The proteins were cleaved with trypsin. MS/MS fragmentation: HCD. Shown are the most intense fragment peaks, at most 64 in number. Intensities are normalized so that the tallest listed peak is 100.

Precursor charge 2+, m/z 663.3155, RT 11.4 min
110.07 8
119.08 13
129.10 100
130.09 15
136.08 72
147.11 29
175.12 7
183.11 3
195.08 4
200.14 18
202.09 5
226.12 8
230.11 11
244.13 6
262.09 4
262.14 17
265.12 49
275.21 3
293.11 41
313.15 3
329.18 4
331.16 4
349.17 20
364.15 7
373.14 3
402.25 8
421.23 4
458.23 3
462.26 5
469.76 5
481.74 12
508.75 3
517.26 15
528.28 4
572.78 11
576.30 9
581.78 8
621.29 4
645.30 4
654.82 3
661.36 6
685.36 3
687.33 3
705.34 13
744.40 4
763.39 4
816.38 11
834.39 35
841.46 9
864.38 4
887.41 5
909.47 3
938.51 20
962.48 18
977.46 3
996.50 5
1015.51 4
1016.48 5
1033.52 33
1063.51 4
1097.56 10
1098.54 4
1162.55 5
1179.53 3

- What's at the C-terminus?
  K = lysine.

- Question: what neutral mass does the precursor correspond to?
  1324.616 Da. Working: subtract the proton mass 1.00728 from the m/z, then multiply by 2.

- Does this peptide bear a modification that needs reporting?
  Negative.

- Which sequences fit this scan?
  {"YEAKEENLSDK": "99%"}

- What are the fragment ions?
  129.10 → y1-H2O
136.08 → imm(Y)
265.12 → a2
293.11 → b2
834.39 → y7
1033.52 → y9
147.11 → y1
349.17 → y3
962.48 → y8
200.14 → internal-AK
262.14 → y2
517.26 → y9++
130.09 → y1-NH3
705.34 → y6
481.74 → y8++
816.38 → y7-H2O
572.78 → y10-H2O++
576.30 → y5
581.78 → y10++
364.15 → b3
244.13 → y2-H2O
1016.48 → y9-NH3
462.26 → y4
864.38 → b7
621.29 → b5
331.16 → y3-H2O
329.18 → internal-EAK
1015.51 → y9-H2O
373.14 → internal-EEN
977.46 → b8
687.33 → y6-H2O
458.23 → internal-EAKE
508.75 → y9-NH3++

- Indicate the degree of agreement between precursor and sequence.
  Expected m/z 663.3146; deviation +1.3 ppm.